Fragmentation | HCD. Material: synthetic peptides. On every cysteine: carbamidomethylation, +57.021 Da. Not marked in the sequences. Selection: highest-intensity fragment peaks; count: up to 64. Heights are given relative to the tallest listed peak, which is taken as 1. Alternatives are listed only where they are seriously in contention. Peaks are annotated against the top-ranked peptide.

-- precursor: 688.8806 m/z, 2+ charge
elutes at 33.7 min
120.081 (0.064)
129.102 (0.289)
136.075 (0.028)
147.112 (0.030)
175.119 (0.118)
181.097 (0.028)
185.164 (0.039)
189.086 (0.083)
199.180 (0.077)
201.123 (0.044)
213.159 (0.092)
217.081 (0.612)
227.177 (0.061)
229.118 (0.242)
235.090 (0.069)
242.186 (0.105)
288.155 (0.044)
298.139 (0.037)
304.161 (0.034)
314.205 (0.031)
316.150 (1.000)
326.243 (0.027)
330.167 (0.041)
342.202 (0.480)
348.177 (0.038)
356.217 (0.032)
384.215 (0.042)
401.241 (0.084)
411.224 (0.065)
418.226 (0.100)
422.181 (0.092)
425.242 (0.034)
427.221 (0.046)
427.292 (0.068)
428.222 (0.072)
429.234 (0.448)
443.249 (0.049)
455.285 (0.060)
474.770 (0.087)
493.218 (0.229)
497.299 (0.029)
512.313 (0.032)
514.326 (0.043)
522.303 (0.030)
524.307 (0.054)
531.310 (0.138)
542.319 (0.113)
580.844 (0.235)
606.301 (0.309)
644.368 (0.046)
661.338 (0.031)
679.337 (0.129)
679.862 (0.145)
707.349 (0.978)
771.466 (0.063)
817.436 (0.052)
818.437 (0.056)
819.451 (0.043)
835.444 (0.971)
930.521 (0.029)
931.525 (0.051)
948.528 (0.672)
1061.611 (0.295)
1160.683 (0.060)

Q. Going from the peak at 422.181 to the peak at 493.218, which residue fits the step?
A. The spacing comes out at 71.037. That corresponds to alanine (A), residue mass 71.037.

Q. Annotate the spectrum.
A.
175.12	y1
185.16	internal VL-CO
189.09	a2
199.18	internal LL-CO
201.12	internal EV-CO
213.16	internal VL
217.08	b2
227.18	internal LL
229.12	internal EV
242.19	internal LK
288.16	a3
298.14	b3-H2O
316.15	b3
326.24	internal VLL
342.20	internal EVL
401.24	a4
411.22	b4-H2O
418.23	y7++
422.18	y3
429.23	b4
455.29	internal EVLL
474.77	y8++
493.22	y4
514.33	a5
522.30	y9-H2O++
524.31	b5-H2O
531.31	y9++
542.32	b5
580.84	y10++
606.30	y5
707.35	y6
771.47	b7
817.44	y7-H2O
835.44	y7
930.52	y8-H2O
948.53	y8
1061.61	y9
1160.68	y10

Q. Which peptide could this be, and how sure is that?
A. SEVLLKTLASCR
Estimated confidence: 0.99